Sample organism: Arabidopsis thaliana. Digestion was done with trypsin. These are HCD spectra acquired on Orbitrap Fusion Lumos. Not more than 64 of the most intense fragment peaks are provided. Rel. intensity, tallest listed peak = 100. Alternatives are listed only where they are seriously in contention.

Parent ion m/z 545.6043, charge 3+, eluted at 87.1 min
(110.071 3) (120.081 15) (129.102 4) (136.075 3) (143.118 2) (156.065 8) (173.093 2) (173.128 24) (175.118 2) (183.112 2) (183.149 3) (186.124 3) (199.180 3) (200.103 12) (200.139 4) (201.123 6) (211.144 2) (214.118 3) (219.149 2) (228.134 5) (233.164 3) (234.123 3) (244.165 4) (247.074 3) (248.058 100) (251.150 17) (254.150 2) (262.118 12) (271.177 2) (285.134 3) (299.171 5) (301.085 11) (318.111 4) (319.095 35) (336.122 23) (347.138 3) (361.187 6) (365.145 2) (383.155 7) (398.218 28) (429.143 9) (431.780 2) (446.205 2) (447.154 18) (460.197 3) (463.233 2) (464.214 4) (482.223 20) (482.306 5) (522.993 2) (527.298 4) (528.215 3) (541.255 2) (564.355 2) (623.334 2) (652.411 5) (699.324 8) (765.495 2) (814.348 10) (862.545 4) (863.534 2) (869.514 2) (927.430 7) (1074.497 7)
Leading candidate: SLFNVFLDGTC(cam)HPK - confident, 99%
Modifications: carbamidomethylation on C11
Precursor mass error: -0.7 ppm
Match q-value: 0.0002
Neutral mass: 1633.791 Da
Peak annotations: 244.165 y2, 541.255 y4, 699.324 y6, 814.348 y7, 927.430 y8, 464.214 y8++, 1074.497 y9, 201.123 b2, 129.102 y1-H2O, 183.112 b2-H2O, 173.128 a2, 110.071 imm. H, 120.081 imm. F